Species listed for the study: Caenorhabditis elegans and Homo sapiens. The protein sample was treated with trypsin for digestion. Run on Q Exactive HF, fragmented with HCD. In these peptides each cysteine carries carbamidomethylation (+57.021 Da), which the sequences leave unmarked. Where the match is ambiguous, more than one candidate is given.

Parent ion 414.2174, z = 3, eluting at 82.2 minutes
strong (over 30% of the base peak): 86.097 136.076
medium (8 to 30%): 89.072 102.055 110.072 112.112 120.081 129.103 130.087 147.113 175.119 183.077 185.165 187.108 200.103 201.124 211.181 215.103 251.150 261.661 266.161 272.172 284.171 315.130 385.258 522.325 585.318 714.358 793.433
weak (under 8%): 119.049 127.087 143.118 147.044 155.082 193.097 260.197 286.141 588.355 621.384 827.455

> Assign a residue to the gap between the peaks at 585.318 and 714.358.
The residue matching the gap of 129.040 is glutamate (E), residue mass 129.043.

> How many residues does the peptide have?
11 amino acid residues.

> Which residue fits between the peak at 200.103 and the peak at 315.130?
Observed difference: 115.027. Matching residue: aspartate (D). Residue mass: 115.027.

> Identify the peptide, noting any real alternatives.
1. AQDVIEGMLHK: near certain, 99%

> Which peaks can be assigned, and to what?
mz,ion
86.097,immonium L/I
102.055,immonium E
110.072,immonium H
129.103,y1-H2O
130.087,y1-NH3
147.113,y1
183.077,b2-NH3
200.103,b2
266.161,y2-H2O
284.171,y2
315.130,b3
585.318,y5
714.358,y6

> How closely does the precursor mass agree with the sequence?
The m/z calculates to 414.2167, so the error is +1.8 ppm.